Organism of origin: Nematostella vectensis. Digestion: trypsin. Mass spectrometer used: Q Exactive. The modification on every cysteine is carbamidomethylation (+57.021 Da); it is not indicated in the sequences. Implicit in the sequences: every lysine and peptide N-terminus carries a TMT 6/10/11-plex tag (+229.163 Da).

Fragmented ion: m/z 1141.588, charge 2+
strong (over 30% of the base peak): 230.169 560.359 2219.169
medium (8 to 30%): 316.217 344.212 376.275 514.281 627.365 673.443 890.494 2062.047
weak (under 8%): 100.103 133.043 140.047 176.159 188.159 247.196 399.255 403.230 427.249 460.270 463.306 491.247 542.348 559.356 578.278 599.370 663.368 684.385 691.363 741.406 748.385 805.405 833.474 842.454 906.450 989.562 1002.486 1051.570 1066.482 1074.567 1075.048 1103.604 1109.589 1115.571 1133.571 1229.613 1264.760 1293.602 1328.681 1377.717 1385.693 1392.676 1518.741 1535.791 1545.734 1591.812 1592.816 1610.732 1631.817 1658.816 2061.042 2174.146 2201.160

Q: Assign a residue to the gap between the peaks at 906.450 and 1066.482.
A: A gap of 160.032 fits cysteine (C) with carbamidomethylation, residue mass 160.031.

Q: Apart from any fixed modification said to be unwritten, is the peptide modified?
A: Yes, it carries oxidation on M2.

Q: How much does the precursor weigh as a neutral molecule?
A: (m/z − 1.00728) × 2 = 2281.161 Da.

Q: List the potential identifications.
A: NM[Oxidation]SLGGTCLNVGCIPSK, probability 99%

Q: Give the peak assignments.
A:
y3	560.359
cleaved tag	230.169
y1	376.275
y6	890.494
a1	316.217
b1	344.212
b3-CH4SO	514.281
y4	673.443
b4-CH4SO	627.365
b10-CH4SO	1229.613
b2-CH4SO	427.249
y7	989.562
b11-CH4SO	1328.681
b4	691.363
precursor-CH4SO(2+)	1109.589
b3	578.278
y8	1103.604
b11	1392.676
b5-CH4SO	684.385
b13-CH4SO	1545.734
y2	463.306
b8-CH4SO	1002.486
b6-CH4SO	741.406
b2	491.247
b9-CH4SO	1115.571
b7-CH4SO	842.454
b14-CH4SO	1658.816
imm(C(cam))	133.043
b10	1293.602
y5	833.474
b8	1066.482
b5	748.385
b7	906.450
b12-CH4SO	1385.693
b6	805.405
a4	663.368
y3-H2O	542.348
y13	1591.812

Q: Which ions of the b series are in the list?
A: b1, b2, b3, b4, b5, b6, b7, b8, b10 and b11.

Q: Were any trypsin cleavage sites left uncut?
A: Zero.

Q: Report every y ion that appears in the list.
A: y1, y2, y3, y4, y5, y6, y7, y8 and y13.